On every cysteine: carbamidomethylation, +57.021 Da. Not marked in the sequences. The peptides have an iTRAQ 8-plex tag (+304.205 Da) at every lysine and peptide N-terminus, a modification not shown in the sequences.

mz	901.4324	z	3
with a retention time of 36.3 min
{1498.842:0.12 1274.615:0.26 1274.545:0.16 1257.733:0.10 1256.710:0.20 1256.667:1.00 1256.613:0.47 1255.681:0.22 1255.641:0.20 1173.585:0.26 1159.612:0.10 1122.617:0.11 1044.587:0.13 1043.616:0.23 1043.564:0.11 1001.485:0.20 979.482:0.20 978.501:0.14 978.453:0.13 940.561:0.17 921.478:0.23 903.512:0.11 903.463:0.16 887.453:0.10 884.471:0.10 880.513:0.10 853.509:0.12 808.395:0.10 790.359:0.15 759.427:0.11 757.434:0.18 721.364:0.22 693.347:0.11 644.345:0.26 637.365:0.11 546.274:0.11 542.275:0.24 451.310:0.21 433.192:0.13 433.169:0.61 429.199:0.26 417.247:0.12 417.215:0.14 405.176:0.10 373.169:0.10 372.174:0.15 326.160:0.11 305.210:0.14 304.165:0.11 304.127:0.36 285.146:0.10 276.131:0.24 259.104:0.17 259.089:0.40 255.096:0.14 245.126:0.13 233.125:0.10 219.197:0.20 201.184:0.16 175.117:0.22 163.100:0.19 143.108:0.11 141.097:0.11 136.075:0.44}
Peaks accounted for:
136.08 Y immonium
175.12 y1+
417.22 y4+
644.35 y6+
693.35 a3+
721.36 b3+
757.43 y7+
790.36 b4-H2O+
808.40 b4+
903.46 b5-H2O+
921.48 b5+
978.50 b6+
1001.49 y9+
1173.59 y11+
1256.61 y12-H2O+
1274.62 y12+
Candidate peptides: {"DDWSLGYTSVTGDDEINIGGQR": "99%"}
Share of listed intensity explained: 29%
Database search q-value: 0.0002
Residues whose order the peaks leave open: D1-W3, Y7-V10, G12-D13, D14-E15, N17-I18, G19-Q21

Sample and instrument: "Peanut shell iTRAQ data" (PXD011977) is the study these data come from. Sample: Arachis hypogaea. Recorded for this sample: run type: fraction series; material: shell; extract: high-pH reversed-phase peptide fraction; itraq channels: mixed treatment conditions. The protease used was trypsin. Instrument used: TripleTOF 5600.